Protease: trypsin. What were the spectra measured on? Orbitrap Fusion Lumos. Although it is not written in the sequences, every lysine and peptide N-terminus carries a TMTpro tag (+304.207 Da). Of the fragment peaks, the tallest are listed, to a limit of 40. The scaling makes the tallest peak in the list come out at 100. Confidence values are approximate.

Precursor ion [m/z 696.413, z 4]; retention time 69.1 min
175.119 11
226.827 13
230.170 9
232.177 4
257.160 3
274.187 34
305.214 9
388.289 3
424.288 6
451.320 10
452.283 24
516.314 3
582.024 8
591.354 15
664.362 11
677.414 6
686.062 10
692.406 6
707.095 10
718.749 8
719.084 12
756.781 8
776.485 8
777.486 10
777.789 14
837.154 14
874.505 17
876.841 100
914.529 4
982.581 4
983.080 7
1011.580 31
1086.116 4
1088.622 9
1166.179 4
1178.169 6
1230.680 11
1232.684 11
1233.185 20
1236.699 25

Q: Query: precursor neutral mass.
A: 2781.623 Da = 4 × (m/z − 1.00728).

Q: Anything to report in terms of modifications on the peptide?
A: No.

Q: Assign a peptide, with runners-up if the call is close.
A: FPDKENKPGEVILEVR
Probability correct: 99%

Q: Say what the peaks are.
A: 175.119 [y1]; 257.160 [y2-NH3]; 274.187 [y2]; 305.214 [intact tag]; 424.288 [a1]; 452.283 [b1]; 516.314 [y4]; 591.354 [b7^3]; 664.362 [b3]; 707.095 [y13^3]; 718.749 [b11^3]; 719.084 [b11^3+i]; 777.789 [y15^3]; 837.154 [b14^3]; 914.529 [y8]; 1011.580 [y9]; 1166.179 [y15^2]

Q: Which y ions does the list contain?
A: y1, y2, y4, y8, y9, y13 and y15.